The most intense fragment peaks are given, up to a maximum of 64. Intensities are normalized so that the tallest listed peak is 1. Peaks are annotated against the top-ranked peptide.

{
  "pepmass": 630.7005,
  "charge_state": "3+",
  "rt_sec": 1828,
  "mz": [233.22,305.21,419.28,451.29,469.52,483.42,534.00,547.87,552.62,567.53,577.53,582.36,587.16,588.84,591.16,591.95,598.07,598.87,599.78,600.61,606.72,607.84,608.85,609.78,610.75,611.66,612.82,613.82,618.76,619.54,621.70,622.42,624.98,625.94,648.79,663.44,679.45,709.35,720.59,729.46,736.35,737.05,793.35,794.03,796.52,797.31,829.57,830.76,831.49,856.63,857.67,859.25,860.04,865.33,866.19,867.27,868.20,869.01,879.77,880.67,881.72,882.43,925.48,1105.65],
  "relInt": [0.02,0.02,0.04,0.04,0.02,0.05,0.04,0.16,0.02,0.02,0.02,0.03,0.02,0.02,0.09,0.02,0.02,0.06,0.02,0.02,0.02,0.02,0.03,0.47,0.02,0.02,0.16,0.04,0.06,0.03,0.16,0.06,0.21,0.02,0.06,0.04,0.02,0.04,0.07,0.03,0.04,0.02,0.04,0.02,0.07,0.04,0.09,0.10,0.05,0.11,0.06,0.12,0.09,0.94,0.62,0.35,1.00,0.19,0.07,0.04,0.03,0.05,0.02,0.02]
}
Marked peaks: 451.29 = y1, 622.42 = y3, 709.35 = y4, 796.52 = y5, 925.48 = y6, 679.45 = y7²⁺, 736.35 = y8²⁺, 419.28 = b1, 483.42 = b3²⁺, 547.87 = b4²⁺, 591.16 = b5²⁺, 663.44 = b7²⁺, 720.59 = b8²⁺, 624.98 = precursor-H2O³⁺
Putative peptide: (+304.21)-NNK(+304.21)ESSGNK(+304.21) (high, 90%)
Molecular formula: C61[13C]21H139N17[15N]6O26
Theoretical neutral mass: 1889.0788 Da
Bonds covered: 8 of 8
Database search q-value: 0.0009
Protein match: E3 ubiquitin-protein ligase RBBP6 (RBBP6, Q7Z6E9)
Protein positions: 1578-1586
Organism: Homo sapiens
Residues the ladder does not order: none

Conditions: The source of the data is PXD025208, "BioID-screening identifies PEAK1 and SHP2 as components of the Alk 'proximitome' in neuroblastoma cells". In terms of species, the sample is from Homo sapiens. Recorded for this sample: strain: neuroblastoma cell line expressing inducible ALK-BirA*; material: cells; extract: streptavidin pull-down of biotinylated proteins. The sample was digested using trypsin. The fragmentation method was CID, and the measurements were made on Orbitrap Fusion Lumos. The fragment scans are low resolution (about ±0.5 m/z).